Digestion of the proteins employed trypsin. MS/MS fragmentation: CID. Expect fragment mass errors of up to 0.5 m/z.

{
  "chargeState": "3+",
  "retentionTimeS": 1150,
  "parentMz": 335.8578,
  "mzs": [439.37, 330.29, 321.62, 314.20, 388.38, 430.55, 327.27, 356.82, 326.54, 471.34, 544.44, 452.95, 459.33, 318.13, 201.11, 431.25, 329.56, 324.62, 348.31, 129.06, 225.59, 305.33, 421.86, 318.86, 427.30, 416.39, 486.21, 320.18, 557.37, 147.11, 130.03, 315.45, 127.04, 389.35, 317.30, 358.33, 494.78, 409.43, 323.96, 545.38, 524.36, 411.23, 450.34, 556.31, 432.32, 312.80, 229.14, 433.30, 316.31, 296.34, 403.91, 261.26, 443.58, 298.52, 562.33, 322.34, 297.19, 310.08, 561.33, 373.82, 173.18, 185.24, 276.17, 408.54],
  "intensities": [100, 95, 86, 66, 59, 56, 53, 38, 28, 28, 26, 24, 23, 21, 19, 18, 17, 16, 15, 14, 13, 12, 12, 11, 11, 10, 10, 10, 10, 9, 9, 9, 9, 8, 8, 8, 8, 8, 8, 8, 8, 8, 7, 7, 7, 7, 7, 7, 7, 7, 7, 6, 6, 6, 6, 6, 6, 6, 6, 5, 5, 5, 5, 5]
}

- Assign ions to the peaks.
  147.11 → y1
450.34 → y3
403.91 → y6++
314.20 → b2
427.30 → b3
556.31 → b4
356.82 → b5++
430.55 → b6++
129.06 → y1-H2O

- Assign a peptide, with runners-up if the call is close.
  [+43.0058]-RNLERFK
Chance of being right: 85%

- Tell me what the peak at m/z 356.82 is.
  The signal at m/z 356.82 is annotated b5++: the first 5 residues (RNLER), charge 2+.

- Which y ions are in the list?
  y1, y3 and y6.